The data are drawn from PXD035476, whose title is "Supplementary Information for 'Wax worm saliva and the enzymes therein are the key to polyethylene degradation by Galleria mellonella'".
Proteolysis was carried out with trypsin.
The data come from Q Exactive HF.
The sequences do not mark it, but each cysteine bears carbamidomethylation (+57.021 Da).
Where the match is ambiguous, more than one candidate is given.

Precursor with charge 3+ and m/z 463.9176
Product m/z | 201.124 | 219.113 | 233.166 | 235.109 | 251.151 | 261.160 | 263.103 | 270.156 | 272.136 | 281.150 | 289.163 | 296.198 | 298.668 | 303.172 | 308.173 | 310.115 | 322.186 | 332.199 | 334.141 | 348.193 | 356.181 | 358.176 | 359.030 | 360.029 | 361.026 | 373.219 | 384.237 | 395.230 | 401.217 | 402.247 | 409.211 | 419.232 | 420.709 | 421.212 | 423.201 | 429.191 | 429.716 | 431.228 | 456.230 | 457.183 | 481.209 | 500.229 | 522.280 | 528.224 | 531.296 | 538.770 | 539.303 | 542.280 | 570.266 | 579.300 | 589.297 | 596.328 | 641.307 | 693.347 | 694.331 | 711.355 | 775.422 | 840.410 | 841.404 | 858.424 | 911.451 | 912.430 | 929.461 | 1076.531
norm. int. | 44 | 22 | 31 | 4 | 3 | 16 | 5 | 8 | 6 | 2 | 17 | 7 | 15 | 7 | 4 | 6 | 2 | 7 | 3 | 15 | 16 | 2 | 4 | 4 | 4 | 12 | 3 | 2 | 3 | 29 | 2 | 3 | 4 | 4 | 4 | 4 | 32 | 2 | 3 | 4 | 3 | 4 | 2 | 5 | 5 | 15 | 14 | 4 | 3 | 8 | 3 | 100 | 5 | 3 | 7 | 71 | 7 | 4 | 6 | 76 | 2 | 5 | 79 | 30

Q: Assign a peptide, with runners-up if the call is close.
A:
1) ISLFAFN[Deamidated]GHLNR	0.99

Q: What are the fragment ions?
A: 596.328 y5 | 929.461 y8 | 858.424 y7 | 711.355 y6 | 201.124 b2 | 429.716 y7^2+ | 233.166 int LF-CO | 1076.531 y9 | 402.247 y3 | 219.113 int FA | 289.163 y2 | 261.160 int LF | 356.181 y6^2+ | 538.770 y9^2+ | 348.193 int SLF | 298.668 y5^2+ | 539.303 y4 | 579.300 y5-NH3 | 270.156 y4^2+ | 694.331 y6-NH3 | 296.198 b3-H2O | 332.199 int LFA | 310.115 int N[Deamidated]GH | 272.136 y2-NH3 | 841.404 y7-NH3 | 912.430 y8-NH3 | 263.103 int FN[Deamidated] | 457.183 int FN[Deamidated]GH | 235.109 int FN[Deamidated]-CO | 308.173 int GHL | 423.201 int N[Deamidated]GHL | 251.151 int HL | 334.141 int AFN[Deamidated] | 384.237 y3-H2O | 419.232 int SLFA | 481.209 int FAFN[Deamidated] | 522.280 y4-NH3

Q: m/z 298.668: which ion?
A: At m/z 298.668 the ion is y5^2+, which denotes the last 5 residues (GHLNR), charge 2+.

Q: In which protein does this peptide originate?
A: Beta-1,3-glucan-binding protein-like (LOC113520075, A0ABM3N5X0), residues 54 to 65.

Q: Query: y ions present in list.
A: y2, y3, y4, y5, y6, y7, y8 and y9.

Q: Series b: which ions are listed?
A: b2.